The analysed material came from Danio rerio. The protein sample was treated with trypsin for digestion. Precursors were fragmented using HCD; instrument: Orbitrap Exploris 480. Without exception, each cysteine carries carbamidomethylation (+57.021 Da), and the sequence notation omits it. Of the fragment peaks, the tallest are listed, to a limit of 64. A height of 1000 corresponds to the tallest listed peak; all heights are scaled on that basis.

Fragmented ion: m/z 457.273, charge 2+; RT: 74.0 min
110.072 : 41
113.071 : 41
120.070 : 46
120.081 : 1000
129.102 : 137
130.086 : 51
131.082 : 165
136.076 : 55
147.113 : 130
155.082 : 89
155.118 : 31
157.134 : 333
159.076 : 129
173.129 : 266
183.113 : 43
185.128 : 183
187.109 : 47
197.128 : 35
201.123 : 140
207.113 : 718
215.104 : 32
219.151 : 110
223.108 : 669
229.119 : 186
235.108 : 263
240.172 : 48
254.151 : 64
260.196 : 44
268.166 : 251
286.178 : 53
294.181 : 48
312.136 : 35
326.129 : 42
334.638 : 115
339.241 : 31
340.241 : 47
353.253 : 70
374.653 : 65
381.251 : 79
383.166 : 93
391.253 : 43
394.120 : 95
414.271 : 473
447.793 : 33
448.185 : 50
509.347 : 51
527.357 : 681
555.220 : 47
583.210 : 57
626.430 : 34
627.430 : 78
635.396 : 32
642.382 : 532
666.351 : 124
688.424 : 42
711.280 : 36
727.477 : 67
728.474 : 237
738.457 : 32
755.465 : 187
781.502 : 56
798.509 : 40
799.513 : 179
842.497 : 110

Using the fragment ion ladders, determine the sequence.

Precursor record: m/z 457.273 | charge 2+ | neutral mass 912.531 Da.

y series read C-terminus first; origin at water plus a proton (19.018):
y1 147.113: +128.095 = K
y2 260.196: +113.083 = L/I
y4 414.271: +154.075 = a gap consistent with G + P
y5 527.357: +113.086 = L/I
y6 642.382: +115.025 = D
y7 755.465: +113.083 = L/I
y8 842.497: +87.032 = S
Difference between MH+ and the last y ion: 71.04 = A

Putting the steps together: ASLDL[154.075 Da]LK. This is not a full sequence. I and L are not distinguished.

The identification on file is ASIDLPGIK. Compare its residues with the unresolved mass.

Gap 154.075 -> PG (154.074)
Whole peptide: calculated 912.528 Da, measured 912.531.

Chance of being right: 99%
Interpreted peaks: y1-H2O 129.10 | y1-NH3 130.09 | a2 131.08 | y1 147.11 | b2 159.08 | b3-H2O 254.15 | y2 260.20 | int(LPG) 268.17 | int(LPGI) 381.25 | y4 414.27 | y5 527.36 | y6 642.38 | y7 755.47 | y8 842.50